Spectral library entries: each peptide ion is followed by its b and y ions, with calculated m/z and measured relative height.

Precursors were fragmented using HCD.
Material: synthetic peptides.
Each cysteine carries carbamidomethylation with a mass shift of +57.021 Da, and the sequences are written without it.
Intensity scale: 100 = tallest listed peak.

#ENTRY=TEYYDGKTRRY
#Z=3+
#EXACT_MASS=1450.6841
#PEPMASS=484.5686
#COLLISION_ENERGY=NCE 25
m/z	Height	annotation
182.081	1.5	y1
231.098	15.7	b2
390.727	7.6	y6^2
394.161	1.1	b3
448.241	3.8	y7^2
529.773	17.3	y8^2
611.304	100.0	y9^2
675.826	14.4	y10^2

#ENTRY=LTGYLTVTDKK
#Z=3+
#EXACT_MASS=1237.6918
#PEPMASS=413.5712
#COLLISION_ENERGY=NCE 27
m/z	Height	annotation
138.108	3.3	y2^2
147.113	16.8	y1
215.139	26.9	b2
246.145	5.0	y4^2
272.160	2.8	b3
275.208	30.5	y2
295.679	6.6	y5^2
346.203	5.3	y6^2
390.235	7.1	y3
402.745	16.6	y7^2
435.224	14.2	b4
484.277	14.2	y8^2
491.282	44.5	y4
512.787	68.3	y9^2
548.308	6.1	b5
563.311	100.0	y10^2
590.351	34.2	y5
649.356	3.1	b6
691.398	59.6	y6
804.483	30.6	y7
967.546	5.0	y8

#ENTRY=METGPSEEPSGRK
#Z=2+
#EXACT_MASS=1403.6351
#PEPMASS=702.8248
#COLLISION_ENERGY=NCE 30
m/z	Height	annotation
147.113	2.3	y1
261.090	35.5	b2
362.138	13.1	b3
419.159	4.7	b4
447.267	4.9	y4
493.749	37.6	y9^2
522.259	47.3	y10^2
544.320	59.3	y5
572.783	100.0	y11^2
637.305	23.0	y12^2
673.363	27.4	y6
802.405	12.1	y7
889.437	12.6	y8
986.490	44.1	y9
1043.512	46.2	y10
1144.559	33.1	y11

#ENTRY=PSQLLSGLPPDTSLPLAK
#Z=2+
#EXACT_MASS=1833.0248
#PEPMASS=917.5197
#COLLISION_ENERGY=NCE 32
m/z	Height	annotation
147.113	16.9	y1
218.150	3.9	y2
313.151	29.5	b3
426.235	25.8	b4
428.287	34.7	y4
539.319	6.1	b5
683.372	5.5	b7
729.451	5.9	y7
796.456	16.9	b8
941.530	5.8	y9
1038.583	100.0	y10
1208.688	6.4	y12
1295.721	17.6	y13

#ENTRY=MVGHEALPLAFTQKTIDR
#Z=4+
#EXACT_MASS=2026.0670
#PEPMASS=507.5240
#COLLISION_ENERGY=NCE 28
m/z	Height	annotation
175.119	12.2	y1
231.116	4.3	b2
277.623	2.4	b5^2
290.146	2.0	y2
313.142	8.4	b6^2
316.690	1.2	y5^2
369.684	3.3	b7^2
380.719	1.2	y6^2
403.230	3.5	y3
418.210	12.0	b8^2
430.579	76.7	y11^3
431.243	20.3	y7^2
468.273	2.9	y12^3
504.278	10.6	y4
504.777	15.7	y8^2
510.271	0.9	b10^2
540.296	46.1	y9^2
554.239	2.8	b5
580.653	5.4	y15^3
596.838	27.5	y10^2
599.660	23.5	y16^3
625.276	30.4	b6
632.373	6.6	y5
632.683	20.8	y17^3
645.364	100.0	y11^2
701.906	2.7	y12^2
737.425	2.1	y13^2
738.360	24.1	b7
760.431	2.5	y6
801.946	2.8	y14^2
861.479	3.7	y7
1008.547	2.7	y8
1079.584	2.9	y9